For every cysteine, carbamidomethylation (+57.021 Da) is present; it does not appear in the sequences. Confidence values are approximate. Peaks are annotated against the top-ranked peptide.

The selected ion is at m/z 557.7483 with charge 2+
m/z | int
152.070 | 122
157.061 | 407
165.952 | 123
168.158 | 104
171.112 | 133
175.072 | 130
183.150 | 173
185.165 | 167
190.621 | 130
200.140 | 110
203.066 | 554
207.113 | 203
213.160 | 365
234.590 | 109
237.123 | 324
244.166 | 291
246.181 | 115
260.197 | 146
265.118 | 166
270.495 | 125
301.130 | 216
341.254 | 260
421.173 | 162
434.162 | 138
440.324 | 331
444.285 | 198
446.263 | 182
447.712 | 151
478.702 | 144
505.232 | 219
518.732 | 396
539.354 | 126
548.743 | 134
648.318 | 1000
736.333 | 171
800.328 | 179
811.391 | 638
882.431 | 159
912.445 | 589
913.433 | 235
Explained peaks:
  260.197 y_2
  446.263 y_4
  648.318 y_6
  811.391 y_7
  912.445 y_8
  203.066 b_2
  447.712 y_8-H2O²⁺
  505.232 y_9-H2O²⁺
  175.072 a_2
  548.743 precursor-H2O²⁺
Top hit: SDTYSDEGIK (0.99)
Elemental formula: C46H71N11O21
Theoretical neutral mass: 1113.4826 Da
Error: -0.5 ppm
Intensity explained: 39%
Cleavages seen: 5 of 9
Observed mass: 1113.482 Da
Stretches of unproven order: S1-D2, S5-D6, E7-G8, I9-K10

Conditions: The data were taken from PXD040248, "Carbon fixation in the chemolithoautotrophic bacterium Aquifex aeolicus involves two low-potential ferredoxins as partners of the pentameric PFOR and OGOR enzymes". Sample species: Aquifex aeolicus. Experimental condition: strain: VF5; material: cells; medium: SME mineral medium with thiosulfate under H2/CO2; time: late exponential phase; extract: total protein extract (5% SDS), S-Trap digestion. Digestion of the proteins employed trypsin. Data were collected with HCD fragmentation on Q Exactive.